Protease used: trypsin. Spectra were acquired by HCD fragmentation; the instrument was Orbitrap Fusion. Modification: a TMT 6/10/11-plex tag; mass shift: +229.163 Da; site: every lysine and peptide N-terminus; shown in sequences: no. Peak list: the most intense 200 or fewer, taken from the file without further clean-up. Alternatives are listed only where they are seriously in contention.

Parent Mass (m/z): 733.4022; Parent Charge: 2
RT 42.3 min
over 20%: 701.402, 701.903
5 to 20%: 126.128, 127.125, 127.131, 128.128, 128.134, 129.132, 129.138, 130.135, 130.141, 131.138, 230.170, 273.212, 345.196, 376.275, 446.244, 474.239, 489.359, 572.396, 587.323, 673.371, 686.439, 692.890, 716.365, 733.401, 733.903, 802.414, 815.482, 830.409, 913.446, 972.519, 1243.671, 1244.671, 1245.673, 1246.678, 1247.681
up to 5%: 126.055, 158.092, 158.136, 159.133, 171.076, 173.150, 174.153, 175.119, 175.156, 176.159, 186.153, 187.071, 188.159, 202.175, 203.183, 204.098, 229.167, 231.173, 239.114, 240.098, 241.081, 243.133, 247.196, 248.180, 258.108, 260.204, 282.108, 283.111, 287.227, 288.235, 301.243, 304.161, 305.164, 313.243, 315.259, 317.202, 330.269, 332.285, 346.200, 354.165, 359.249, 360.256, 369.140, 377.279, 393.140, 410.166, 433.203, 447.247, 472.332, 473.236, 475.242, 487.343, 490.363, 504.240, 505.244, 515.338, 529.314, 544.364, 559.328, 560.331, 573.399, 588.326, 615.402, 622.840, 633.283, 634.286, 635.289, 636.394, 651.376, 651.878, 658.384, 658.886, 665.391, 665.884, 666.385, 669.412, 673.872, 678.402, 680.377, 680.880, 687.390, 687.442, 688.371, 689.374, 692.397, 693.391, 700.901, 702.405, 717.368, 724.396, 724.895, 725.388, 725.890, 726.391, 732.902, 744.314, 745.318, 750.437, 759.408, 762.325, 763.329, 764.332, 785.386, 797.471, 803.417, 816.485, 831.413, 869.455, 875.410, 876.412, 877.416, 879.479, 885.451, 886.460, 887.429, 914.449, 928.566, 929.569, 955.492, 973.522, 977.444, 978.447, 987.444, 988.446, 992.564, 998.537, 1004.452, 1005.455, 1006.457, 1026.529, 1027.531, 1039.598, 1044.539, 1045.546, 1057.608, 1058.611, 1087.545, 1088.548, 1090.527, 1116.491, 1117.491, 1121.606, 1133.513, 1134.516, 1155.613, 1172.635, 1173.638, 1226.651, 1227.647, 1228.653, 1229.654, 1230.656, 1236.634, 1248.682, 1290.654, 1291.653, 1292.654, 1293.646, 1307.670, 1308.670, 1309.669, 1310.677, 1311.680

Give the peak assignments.
m/z 126.128: tag reporter
m/z 127.125: tag reporter
m/z 127.131: tag reporter
m/z 128.128: tag reporter
m/z 128.134: tag reporter
m/z 129.132: tag reporter
m/z 129.138: tag reporter
m/z 130.135: tag reporter
m/z 130.141: tag reporter
m/z 131.138: tag reporter
m/z 230.170: cleaved tag
m/z 231.173: cleaved tag 13C
m/z 317.202: a1
m/z 345.196: b1
m/z 346.200: b1 13C
m/z 359.249: y1-17
m/z 376.275: y1
m/z 377.279: y1 13C
m/z 446.244: a2
m/z 447.247: a2 13C
m/z 472.332: y2-17
m/z 474.239: b2
m/z 475.242: b2 13C
m/z 489.359: y2
m/z 490.363: y2 13C
m/z 559.328: a3
m/z 560.331: a3 13C
m/z 572.396: y3-64
m/z 573.399: y3-64 13C
m/z 587.323: b3
m/z 588.326: b3 13C
m/z 636.394: y3
m/z 686.439: y4-64
m/z 687.442: y4-64 13C
m/z 688.371: a4
m/z 689.374: a4 13C
m/z 701.402: precursor-64^2
m/z 701.903: precursor-64^2 13C
m/z 702.405: precursor-64^2 13C2
m/z 716.365: b4
m/z 717.368: b4 13C
m/z 724.396: precursor-18^2
m/z 724.895: precursor-18^2 13C
m/z 733.401: precursor^2
m/z 733.903: precursor^2 13C
m/z 750.437: y4
m/z 802.414: a5
m/z 803.417: a5 13C
m/z 815.482: y5-64
m/z 816.485: y5-64 13C
m/z 830.409: b5
m/z 831.413: b5 13C
m/z 879.479: y5
m/z 913.446: b6-64
m/z 914.449: b6-64 13C
m/z 928.566: y6-64
m/z 929.569: y6-64 13C
m/z 977.444: b6
m/z 978.447: b6 13C
m/z 992.564: y6
m/z 1026.529: b7-64
m/z 1027.531: b7-64 13C
m/z 1057.608: y7-64
m/z 1058.611: y7-64 13C
m/z 1090.527: b7
m/z 1121.606: y7

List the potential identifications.
DEIENM[Oxidation]IK
Match confidence: 0.99

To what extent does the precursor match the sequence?
Calculation gives m/z 733.4023, hence an error of -0.1 ppm.

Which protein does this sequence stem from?
Heat shock 70 kDa protein cognate 5 (Hsc70-5, P29845), residues 556 to 563.